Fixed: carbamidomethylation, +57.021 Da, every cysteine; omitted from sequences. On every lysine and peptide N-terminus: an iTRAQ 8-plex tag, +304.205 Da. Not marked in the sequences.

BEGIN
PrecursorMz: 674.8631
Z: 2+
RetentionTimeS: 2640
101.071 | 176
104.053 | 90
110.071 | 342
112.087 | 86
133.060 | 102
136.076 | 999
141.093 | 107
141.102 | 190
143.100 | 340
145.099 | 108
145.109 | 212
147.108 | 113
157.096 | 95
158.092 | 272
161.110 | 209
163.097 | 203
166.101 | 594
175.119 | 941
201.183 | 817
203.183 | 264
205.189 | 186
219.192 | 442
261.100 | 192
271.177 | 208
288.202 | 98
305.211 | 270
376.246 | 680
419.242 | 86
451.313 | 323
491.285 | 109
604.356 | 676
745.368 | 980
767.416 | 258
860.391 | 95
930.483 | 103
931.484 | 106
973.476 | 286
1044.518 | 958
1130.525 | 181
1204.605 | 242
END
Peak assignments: 175.12 y1, 288.20 y2, 419.24 y3, 745.37 y5, 860.39 y6, 973.48 y7, 376.25 b1, 604.36 b3, 767.42 b4, 930.48 b5, 158.09 y1-NH3, 271.18 y2-NH3, 104.05 imm M, 112.09 imm R-NH3, 136.08 imm Y, 305.21 cleaved tag, 931.48 b5 13C
First choice: ALDYYMLR (firm, 99%)
Calculated mass: 1347.7164 Da
Precursor neutral mass: 1347.712 Da

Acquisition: Proteins were subjected to digestion with trypsin. Instrument used: Q Exactive.